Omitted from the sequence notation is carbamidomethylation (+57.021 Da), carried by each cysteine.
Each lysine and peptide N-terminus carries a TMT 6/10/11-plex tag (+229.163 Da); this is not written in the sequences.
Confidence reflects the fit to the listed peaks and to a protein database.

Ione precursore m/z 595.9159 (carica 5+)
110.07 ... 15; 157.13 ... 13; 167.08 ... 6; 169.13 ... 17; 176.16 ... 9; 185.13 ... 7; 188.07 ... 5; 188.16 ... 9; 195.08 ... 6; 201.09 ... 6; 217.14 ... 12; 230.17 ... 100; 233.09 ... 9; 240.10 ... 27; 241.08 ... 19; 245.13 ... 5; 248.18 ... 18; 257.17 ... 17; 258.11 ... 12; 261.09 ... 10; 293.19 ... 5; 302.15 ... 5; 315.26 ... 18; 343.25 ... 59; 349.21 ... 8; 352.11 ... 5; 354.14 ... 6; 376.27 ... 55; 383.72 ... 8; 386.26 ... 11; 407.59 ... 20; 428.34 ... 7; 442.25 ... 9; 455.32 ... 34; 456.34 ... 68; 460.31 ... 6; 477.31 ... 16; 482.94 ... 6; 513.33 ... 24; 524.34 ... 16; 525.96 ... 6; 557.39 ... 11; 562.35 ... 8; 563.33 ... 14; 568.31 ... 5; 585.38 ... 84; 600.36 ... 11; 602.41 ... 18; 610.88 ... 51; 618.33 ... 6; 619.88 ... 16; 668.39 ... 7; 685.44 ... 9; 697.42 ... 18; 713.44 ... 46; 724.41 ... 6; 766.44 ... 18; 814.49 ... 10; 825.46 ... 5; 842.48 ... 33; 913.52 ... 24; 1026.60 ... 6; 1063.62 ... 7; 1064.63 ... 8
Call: LLEQEALMEQQDPKS(+79.97)PSHK (prob. 0.99)
Mods: phosphorylation on S15
Molecular formula: C118[13C]12H215N29[15N]3O42PS
Calculated mass: 2974.5444 Da
Mass error: -0.4 ppm
Intensity explained: 75%
Bond coverage: 11 of 18
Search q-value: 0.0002
From protein: Formin-like protein 2 (FMNL2, Q96PY5)
Residues: 1002-1020
Protein's organism: Homo sapiens
Annotation:
110.07 ... 15 <imm. H>; 157.13 ... 13 <int AL-CO>; 167.08 ... 6 <?>; 169.13 ... 17 <?>; 176.16 ... 9 <?>; 185.13 ... 7 <int AL>; 188.07 ... 5 <?>; 188.16 ... 9 <?>; 195.08 ... 6 <?>; 201.09 ... 6 <int EA>; 217.14 ... 12 <int LM-CO>; 230.17 ... 100 <whole tag>; 233.09 ... 9 <int ME-CO>; 240.10 ... 27 <int EQ-H2O>; 241.08 ... 19 <?>; 245.13 ... 5 <int LM>; 248.18 ... 18 <?>; 257.17 ... 17 <y2++>; 258.11 ... 12 <int EQ>; 261.09 ... 10 <int ME>; 293.19 ... 5 <?>; 302.15 ... 5 <?>; 315.26 ... 18 <a1>; 343.25 ... 59 <b1>; 349.21 ... 8 <y4++>; 352.11 ... 5 <?>; 354.14 ... 6 <?>; 376.27 ... 55 <y1>; 383.72 ... 8 <y5-H3PO4++>; 386.26 ... 11 <?>; 407.59 ... 20 <?>; 428.34 ... 7 <a2>; 442.25 ... 9 <?>; 455.32 ... 34 <int PK>; 456.34 ... 68 <b2>; 460.31 ... 6 <?>; 477.31 ... 16 <?>; 482.94 ... 6 <?>; 513.33 ... 24 <y2>; 524.34 ... 16 <?>; 525.96 ... 6 <?>; 557.39 ... 11 <a3>; 562.35 ... 8 <y6-H3PO4++>; 563.33 ... 14 <?>; 568.31 ... 5 <?>; 585.38 ... 84 <b3>; 600.36 ... 11 <y3>; 602.41 ... 18 <?>; 610.88 ... 51 <y7-H3PO4++>; 618.33 ... 6 <?>; 619.88 ... 16 <?>; 668.39 ... 7 <y8-H3PO4++>; 685.44 ... 9 <a4>; 697.42 ... 18 <y4>; 713.44 ... 46 <b4>; 724.41 ... 6 <?>; 766.44 ... 18 <y5-H3PO4>; 814.49 ... 10 <a5>; 825.46 ... 5 <b5-NH3>; 842.48 ... 33 <b5>; 913.52 ... 24 <b6>; 1026.60 ... 6 <b7>; 1063.62 ... 7 <?>; 1064.63 ... 8 <?>

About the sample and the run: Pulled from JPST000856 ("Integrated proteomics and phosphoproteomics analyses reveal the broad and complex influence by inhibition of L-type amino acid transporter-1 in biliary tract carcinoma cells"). Sample source (organism): Homo sapiens. The sample: strain: KKU-213; material: biliary tract cancer cells; extract: IMAC phosphopeptide enrichment. Peptides were produced with trypsin as the protease. The measurements were made on Q Exactive.